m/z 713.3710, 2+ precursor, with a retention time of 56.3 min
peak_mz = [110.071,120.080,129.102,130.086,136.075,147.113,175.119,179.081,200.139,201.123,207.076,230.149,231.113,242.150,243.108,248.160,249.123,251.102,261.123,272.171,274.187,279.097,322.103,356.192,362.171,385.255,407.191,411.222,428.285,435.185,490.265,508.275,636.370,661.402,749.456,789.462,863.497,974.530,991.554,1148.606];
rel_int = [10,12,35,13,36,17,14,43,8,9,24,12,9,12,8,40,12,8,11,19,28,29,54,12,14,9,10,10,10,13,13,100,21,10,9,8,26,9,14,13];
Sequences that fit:
1. [Carbamyl]-YDLQNLKPYTK (confidence 0.99)
Molecular formula: C65H100N16O20
Calculated monoisotopic mass: 1424.7300 Da
Precursor error: -1.8 ppm
Intensity explained: 73%
Backbone bonds with an ion: 10 of 10
From protein: Receptor-type tyrosine-protein phosphatase C (PTPRC, P08575)
Organism: Homo sapiens
Interpreted peaks: 147.11 y1+, 248.16 y2+, 411.22 y3+, 508.28 y4+, 636.37 y5+, 749.46 y6+, 863.50 y7+, 991.55 y8+, 207.08 b1+, 322.10 b2+, 435.19 b3+, 129.10 y1-H2O+, 130.09 y1-NH3+, 230.15 y2-H2O+, 490.27 y4-H2O+, 974.53 y8-NH3+, 179.08 a1+, 407.19 a3+, 242.15 internal LQ, 243.11 internal QN, 261.12 internal PY, 356.19 internal LQN, 362.17 internal PYT, 136.08 imm Y

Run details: The sample is from Homo sapiens. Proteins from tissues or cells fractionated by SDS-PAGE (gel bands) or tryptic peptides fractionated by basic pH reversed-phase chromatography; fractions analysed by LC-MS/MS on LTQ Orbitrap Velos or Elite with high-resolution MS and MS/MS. Recorded for this sample: clinical group: histologically normal; time: adult; material: B cells; extract: basic reversed-phase peptide fractionation; method: basic reversed-phase fractionation, LTQ Orbitrap Elite; fraction: 11. Digest: trypsin. The peptide ions were fragmented by HCD.